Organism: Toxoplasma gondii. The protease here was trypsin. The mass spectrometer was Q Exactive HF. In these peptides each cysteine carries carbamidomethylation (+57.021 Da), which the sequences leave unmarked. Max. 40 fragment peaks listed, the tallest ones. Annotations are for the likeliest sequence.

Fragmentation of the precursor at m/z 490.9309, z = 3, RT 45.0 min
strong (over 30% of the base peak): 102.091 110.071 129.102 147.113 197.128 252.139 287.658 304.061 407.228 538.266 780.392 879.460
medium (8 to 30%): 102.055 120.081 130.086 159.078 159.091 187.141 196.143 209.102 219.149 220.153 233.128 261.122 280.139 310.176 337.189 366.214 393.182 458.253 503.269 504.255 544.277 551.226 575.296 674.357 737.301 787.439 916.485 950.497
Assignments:
mz,ion
147.113,y1+ +K
310.176,y2+ +Y
407.228,y3+ +P
538.266,y4+ +M
780.392,y6+ +LE
879.460,y7+ +V
950.497,y8+ +A
544.277,y9++ +H
129.102,y1-H2O+
130.086,y1-NH3+
261.122,y4-NH3++
366.214,b4-H2O+
503.269,b5-H2O+
504.255,b5-NH3+
252.139,b5-H2O++
575.296,b6-NH3+
287.658,b6-H2O++
674.357,b7-NH3+
337.189,b7-H2O++
787.439,b8-NH3+
916.485,b9-NH3+
458.253,b9-H2O++
209.102,int(AH)
280.139,int(AAH)
102.055,Imm-E
110.071,Imm-H
Proposed peptide: QLAAHAVLEMPYK, almost certain
PTMs: none; Monoisotopic mass: 1469.7701 Da; Mass error: +0.5 ppm; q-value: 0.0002; Taxon: Toxoplasma gondii; Neutral mass: 1469.771 Da